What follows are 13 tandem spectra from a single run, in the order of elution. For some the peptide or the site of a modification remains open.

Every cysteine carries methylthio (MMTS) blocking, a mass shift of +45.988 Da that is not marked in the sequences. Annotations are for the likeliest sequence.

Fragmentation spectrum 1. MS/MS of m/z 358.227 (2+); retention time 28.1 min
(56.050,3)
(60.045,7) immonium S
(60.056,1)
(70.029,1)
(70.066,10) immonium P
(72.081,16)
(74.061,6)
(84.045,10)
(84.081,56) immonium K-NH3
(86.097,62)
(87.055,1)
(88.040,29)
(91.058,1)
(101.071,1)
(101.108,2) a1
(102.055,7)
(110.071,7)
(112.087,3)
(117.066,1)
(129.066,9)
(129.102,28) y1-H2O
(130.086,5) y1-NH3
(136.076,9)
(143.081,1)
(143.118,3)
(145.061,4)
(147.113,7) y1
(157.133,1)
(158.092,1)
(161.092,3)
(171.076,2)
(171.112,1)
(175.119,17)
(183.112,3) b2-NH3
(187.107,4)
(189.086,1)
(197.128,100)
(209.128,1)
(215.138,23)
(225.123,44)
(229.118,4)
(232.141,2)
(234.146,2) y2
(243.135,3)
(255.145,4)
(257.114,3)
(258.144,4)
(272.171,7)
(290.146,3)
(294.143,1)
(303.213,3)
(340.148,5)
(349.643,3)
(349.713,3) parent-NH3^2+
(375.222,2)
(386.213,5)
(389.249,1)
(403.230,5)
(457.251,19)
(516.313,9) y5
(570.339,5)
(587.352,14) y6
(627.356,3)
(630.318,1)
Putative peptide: KAKPGSK
Match confidence: possible

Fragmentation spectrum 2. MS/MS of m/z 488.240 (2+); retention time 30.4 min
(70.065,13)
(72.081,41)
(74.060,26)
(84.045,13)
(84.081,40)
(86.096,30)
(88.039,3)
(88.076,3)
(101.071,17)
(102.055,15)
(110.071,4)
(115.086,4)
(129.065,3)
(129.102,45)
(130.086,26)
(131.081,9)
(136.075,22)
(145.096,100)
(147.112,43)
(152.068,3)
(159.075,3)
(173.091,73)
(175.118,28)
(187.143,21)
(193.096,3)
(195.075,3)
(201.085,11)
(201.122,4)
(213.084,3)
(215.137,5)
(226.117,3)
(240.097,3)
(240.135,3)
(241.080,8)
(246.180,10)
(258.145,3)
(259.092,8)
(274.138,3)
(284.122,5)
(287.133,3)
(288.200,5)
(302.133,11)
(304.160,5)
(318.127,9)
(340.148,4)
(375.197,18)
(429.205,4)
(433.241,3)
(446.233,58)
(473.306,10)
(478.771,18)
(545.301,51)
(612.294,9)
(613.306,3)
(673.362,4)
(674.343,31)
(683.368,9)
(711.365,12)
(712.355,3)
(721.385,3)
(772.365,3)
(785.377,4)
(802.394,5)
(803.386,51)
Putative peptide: unknown

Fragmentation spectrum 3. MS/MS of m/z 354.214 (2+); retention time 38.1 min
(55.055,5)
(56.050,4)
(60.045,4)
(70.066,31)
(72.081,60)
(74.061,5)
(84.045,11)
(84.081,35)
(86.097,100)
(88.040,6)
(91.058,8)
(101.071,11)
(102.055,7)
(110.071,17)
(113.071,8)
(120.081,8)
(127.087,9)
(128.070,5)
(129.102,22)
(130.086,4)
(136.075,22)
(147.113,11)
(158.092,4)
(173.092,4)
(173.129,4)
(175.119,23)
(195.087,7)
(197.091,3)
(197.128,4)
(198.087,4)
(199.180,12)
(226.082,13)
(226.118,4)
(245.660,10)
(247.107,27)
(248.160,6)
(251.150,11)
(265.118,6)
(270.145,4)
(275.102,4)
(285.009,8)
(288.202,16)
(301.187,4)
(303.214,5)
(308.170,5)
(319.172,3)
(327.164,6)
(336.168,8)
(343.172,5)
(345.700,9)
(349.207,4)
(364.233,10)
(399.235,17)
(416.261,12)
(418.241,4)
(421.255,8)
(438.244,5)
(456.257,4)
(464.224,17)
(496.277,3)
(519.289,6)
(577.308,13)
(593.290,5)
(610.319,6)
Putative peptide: no confident match

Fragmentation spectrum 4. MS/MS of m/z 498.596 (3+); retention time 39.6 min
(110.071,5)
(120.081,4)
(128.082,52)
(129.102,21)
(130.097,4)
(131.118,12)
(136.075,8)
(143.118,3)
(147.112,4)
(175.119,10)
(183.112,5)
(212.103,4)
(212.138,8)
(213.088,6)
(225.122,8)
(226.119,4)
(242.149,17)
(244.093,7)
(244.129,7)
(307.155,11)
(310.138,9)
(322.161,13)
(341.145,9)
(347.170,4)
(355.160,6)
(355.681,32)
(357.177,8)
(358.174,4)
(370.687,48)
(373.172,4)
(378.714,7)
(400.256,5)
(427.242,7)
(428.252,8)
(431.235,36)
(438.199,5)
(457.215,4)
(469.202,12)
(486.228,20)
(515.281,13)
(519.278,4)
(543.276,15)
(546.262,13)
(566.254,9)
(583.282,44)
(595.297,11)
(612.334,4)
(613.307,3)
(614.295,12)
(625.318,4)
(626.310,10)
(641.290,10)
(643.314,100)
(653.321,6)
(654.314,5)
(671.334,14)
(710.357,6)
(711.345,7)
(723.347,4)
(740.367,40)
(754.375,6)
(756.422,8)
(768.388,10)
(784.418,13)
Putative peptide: unidentified

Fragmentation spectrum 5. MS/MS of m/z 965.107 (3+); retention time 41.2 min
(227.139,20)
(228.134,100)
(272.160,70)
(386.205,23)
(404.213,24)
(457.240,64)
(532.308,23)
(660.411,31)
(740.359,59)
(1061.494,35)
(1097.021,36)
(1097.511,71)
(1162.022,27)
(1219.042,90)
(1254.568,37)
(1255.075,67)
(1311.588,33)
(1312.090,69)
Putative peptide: no reliable match

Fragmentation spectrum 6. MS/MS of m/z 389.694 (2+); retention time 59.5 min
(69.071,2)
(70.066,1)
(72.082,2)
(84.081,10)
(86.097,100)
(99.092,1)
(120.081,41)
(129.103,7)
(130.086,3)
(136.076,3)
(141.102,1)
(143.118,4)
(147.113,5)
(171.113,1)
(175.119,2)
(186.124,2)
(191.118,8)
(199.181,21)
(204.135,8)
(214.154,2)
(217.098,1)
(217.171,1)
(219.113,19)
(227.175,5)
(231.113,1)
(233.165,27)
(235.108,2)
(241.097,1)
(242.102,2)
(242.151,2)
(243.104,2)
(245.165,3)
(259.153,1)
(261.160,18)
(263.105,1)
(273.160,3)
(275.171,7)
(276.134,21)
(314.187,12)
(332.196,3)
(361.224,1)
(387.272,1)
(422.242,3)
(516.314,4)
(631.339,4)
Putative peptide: no reliable match

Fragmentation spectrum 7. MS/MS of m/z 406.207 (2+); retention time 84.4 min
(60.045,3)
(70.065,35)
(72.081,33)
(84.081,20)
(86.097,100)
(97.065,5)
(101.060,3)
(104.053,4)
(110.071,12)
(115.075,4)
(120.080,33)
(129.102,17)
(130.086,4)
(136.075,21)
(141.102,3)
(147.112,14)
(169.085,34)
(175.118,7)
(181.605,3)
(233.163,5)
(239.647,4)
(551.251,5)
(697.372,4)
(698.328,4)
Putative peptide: not identified

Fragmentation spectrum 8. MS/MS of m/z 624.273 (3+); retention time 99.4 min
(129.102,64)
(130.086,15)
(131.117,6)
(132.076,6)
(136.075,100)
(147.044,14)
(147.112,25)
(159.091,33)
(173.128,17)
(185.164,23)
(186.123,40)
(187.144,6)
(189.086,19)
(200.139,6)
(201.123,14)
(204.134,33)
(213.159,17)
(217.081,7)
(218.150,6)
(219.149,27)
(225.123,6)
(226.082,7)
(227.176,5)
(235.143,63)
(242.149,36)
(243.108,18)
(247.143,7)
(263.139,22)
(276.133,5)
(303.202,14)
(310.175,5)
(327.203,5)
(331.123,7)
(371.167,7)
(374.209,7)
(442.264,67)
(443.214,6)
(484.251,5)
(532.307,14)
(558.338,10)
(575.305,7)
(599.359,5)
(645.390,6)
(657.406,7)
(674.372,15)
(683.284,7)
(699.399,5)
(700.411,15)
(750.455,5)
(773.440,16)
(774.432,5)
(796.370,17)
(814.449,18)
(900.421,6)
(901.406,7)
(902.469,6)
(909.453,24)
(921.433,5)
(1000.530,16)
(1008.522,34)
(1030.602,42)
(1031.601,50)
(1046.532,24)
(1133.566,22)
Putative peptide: no peptide assigned

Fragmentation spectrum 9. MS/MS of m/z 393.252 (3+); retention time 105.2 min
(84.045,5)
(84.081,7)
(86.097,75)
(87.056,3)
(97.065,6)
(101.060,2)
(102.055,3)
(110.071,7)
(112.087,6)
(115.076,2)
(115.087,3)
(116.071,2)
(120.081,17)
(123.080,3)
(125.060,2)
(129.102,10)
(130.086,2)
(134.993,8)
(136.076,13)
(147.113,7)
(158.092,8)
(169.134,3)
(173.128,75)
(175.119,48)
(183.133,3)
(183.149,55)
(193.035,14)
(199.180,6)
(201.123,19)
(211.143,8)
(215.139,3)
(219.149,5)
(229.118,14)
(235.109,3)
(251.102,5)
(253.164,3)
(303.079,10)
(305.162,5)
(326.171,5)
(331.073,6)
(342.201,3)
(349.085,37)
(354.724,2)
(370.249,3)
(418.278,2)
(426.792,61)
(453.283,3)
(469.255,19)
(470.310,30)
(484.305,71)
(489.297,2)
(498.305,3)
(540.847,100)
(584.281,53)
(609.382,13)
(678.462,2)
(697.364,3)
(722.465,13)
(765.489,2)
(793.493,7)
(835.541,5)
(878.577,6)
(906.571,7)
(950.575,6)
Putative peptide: none found

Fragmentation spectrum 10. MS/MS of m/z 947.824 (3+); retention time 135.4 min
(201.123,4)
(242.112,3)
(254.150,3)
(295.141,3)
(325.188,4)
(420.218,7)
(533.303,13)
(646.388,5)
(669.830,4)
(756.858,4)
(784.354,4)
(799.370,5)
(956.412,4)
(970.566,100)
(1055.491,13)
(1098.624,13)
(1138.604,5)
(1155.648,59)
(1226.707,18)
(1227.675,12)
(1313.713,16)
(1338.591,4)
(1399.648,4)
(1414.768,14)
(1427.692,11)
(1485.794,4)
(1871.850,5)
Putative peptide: unknown

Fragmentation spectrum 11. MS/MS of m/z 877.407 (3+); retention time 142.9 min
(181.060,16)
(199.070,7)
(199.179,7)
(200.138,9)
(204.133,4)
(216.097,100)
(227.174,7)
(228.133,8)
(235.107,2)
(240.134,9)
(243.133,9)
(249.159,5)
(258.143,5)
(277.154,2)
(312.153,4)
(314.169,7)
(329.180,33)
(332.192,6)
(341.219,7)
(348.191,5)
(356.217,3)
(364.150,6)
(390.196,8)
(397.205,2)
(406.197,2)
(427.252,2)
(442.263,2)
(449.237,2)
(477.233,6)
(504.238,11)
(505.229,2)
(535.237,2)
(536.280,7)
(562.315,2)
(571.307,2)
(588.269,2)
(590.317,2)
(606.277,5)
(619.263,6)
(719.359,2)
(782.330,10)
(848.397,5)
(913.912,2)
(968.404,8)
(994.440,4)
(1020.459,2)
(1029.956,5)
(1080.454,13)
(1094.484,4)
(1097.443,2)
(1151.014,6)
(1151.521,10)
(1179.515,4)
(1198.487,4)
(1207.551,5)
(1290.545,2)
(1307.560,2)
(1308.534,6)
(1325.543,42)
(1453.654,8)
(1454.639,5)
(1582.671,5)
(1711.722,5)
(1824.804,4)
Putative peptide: no peptide assigned

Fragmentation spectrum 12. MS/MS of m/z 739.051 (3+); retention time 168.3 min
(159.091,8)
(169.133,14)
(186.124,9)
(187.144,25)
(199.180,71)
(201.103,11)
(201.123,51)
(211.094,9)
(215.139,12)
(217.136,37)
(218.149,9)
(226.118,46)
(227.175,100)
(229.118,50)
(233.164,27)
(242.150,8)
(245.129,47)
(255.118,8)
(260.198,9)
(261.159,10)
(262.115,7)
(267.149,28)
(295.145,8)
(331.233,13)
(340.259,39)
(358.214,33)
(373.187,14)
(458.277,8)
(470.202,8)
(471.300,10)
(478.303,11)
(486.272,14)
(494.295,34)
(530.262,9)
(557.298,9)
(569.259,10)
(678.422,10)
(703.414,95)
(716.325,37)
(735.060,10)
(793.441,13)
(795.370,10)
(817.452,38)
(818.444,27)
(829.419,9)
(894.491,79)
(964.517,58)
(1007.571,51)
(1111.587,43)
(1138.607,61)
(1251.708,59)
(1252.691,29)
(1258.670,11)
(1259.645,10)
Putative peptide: no reliable match
A peptide near this m/z would explain some peaks: VEANGPFIQFFFNPQFLAK, 3+, precursor 738.72. Ions: y2 at 218.149; b2 at 229.118; y3 at 331.233; y4 at 478.303; y6 at 703.414; y7 at 817.452; y9 at 1111.587; y10 at 1258.670

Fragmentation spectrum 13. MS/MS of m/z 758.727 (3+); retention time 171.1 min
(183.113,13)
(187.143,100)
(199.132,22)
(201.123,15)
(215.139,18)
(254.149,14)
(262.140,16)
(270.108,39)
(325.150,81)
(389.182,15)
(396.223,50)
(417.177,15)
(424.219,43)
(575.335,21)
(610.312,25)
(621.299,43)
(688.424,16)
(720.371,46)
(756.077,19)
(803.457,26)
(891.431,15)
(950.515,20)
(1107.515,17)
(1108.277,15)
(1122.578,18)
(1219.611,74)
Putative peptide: unassigned

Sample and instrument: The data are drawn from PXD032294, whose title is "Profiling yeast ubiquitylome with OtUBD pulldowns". Species: Saccharomyces cerevisiae. Conditions of this sample: material: whole cell lysate, affinity pulldown eluate; medium: YPD; time: mid-exponential phase. Enzyme used for proteolysis: trypsin. These spectra were measured on Q Exactive.